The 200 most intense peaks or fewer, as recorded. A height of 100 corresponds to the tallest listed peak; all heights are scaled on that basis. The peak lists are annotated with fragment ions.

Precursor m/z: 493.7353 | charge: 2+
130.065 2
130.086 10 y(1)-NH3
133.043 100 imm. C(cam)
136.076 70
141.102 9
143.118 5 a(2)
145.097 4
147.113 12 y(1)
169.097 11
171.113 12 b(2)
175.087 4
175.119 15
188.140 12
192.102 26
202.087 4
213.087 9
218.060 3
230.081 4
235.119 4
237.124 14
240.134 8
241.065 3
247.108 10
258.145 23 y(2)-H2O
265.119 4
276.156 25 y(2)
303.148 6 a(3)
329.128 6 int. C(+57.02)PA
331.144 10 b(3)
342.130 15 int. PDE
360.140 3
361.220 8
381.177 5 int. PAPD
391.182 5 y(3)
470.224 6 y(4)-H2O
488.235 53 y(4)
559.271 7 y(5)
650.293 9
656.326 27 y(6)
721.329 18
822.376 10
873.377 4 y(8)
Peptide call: LGC(+57.02)PAPDEK (confidence 0.99)
Precursor mass error: +2.2 ppm
Share of listed intensity explained: 56%
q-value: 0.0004
Source protein: Vitronectin (VTN, F6V881)
Residues: 477-485
Organism: Equus caballus
Precursor neutral mass: 985.456 Da
Order not shown by the fragments: none

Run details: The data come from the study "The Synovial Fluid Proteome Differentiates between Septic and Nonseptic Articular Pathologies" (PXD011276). The sample derives from Equus caballus. Recorded for this sample: material: synovial fluid; health: osteochondrosis; extract: ProteoMiner low-abundance protein enrichment, on-bead tryptic digest. The peptides come from proteins digested with trypsin. Instrument of acquisition: Q Exactive.